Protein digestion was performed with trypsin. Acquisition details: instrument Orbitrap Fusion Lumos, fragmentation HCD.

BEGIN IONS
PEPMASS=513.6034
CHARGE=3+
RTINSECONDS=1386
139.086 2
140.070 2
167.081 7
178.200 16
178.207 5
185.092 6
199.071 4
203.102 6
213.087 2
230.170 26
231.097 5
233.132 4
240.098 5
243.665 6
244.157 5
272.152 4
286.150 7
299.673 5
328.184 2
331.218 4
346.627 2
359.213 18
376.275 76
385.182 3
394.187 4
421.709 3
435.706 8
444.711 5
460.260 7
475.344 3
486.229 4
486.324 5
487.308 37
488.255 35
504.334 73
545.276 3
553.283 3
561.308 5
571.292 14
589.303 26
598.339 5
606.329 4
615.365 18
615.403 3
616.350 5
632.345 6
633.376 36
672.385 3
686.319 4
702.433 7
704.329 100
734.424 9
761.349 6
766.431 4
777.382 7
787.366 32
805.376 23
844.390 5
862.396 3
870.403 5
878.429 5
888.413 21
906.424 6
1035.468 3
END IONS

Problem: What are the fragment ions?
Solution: 376.275 (y1 +K(tmt)); 504.334 (y2 +Q); 633.376 (y3 +E); 734.424 (y4 +T); 359.213 (b1 +(tmt)-E); 488.255 (b2 +E); 589.303 (b3 +T); 704.329 (b4 +D); 805.376 (b5 +T); 906.424 (b6 +T); 1035.468 (b7 +E); 486.324 (y2-H2O); 487.308 (y2-NH3); 244.157 (y2-NH3^2); 615.365 (y3-H2O); 616.350 (y3-NH3); 571.292 (b3-H2O); 686.319 (b4-H2O); 787.366 (b5-H2O); 888.413 (b6-H2O); 331.218 (a1); 460.260 (a2); 561.308 (a3); 777.382 (a5); 878.429 (a6); 185.092 (TT-H2O internal); 203.102 (TT internal); 213.087 (ET-H2O internal); 231.097 (ET internal); 230.170 (intact tag)

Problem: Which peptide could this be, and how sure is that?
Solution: (tmt)-EETDTTEQK(tmt) (prob. 0.99)